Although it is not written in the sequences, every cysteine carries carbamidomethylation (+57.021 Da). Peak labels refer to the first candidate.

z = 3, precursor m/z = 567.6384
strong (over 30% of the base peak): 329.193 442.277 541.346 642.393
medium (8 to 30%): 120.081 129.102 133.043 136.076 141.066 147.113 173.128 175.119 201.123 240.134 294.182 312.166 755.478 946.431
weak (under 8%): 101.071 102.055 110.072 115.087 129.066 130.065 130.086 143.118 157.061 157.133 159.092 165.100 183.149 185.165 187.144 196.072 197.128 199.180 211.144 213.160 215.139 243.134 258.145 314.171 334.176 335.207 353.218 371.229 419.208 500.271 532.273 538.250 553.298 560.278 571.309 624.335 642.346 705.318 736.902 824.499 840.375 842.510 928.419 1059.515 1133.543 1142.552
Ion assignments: 175.119 (y_1); 329.193 (y_3); 165.100 (y_3^2); 442.277 (y_4); 541.346 (y_5); 642.393 (y_6); 755.478 (y_7); 842.510 (y_8); 258.145 (b_2); 371.229 (b_3); 500.271 (b_4); 571.309 (b_5); 642.346 (b_6); 946.431 (b_9); 1059.515 (b_10); 312.166 (y_3-NH3); 824.499 (y_8-H2O); 240.134 (b_2-H2O); 353.218 (b_3-H2O); 553.298 (b_5-H2O); 624.335 (b_6-H2O); 928.419 (b_9-H2O); 1142.552 (b_11-H2O); 102.055 (a_1); 101.071 (int(AG-CO)); 129.066 (int(AG)); 173.128 (int(SL-CO)); 183.149 (int(LP-CO)); 185.165 (int(VL-CO)); 187.144 (int(LT-CO)); 197.128 (int(LT-H2O)); 201.123 (int(SL)); 211.144 (int(LP)); 213.160 (int(VL)); 215.139 (int(LT)); 243.134 (int(LE)); 314.171 (int(LEA)); 133.043 (immonium C(cam))
Possible identities:
1. EKLEAAGCSLTVLPGR [secure, 99%]
PTMs: only the fixed ones; Formula: C72H125N21O24S; Precursor mass error: +0.4 ppm; Share of listed intensity explained: 73%; Bond coverage: 12 of 15; Order not fixed by the main ion series: E1-K2, G7-C8, P14-G15

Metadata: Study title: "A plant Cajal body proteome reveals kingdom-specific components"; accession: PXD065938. Sample organism: Nicotiana benthamiana. Experimental condition: material: leaf; extract: streptavidin-enriched biotinylated proteins; treatment: biotin labelling; method: Q Exactive HF, top7; pooled peak list. The protease here was trypsin. Peaks come from MaxQuant's processed lists, in which most multiply charged fragments are given as 1+.